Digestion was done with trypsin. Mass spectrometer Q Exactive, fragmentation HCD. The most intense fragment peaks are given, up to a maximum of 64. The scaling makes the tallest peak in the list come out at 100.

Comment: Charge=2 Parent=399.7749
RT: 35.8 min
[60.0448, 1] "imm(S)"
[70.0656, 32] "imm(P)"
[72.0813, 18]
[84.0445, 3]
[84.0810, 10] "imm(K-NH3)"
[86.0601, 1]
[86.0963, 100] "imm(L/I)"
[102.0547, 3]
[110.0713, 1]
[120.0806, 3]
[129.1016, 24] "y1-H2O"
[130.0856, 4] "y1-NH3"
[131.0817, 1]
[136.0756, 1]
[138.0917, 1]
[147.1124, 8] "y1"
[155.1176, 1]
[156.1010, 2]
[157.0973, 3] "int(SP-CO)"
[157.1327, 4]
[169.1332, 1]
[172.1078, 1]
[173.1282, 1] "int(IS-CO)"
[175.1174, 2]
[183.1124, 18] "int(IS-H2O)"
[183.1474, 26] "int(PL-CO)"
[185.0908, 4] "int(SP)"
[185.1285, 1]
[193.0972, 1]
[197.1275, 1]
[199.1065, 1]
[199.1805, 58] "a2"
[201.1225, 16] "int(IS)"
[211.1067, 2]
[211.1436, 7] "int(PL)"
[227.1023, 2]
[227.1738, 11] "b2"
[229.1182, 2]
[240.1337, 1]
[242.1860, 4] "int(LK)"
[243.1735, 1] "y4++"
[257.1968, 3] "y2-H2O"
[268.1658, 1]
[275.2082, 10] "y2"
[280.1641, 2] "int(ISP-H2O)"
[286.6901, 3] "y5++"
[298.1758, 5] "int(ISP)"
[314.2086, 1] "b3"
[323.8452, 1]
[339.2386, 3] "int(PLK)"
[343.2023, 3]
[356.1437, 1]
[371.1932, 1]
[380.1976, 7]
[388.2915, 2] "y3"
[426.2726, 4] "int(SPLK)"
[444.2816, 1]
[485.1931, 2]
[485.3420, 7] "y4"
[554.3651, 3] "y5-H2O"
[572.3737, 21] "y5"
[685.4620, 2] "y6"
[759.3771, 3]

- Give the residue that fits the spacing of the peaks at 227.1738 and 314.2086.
  Gap: 87.0348 | Match: serine (S) | Residue mass: 87.0320

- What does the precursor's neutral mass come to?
  The value is 797.535 Da, the product of (m/z − 1.00728) and 2.

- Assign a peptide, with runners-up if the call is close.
  1) LISPLKK | 99%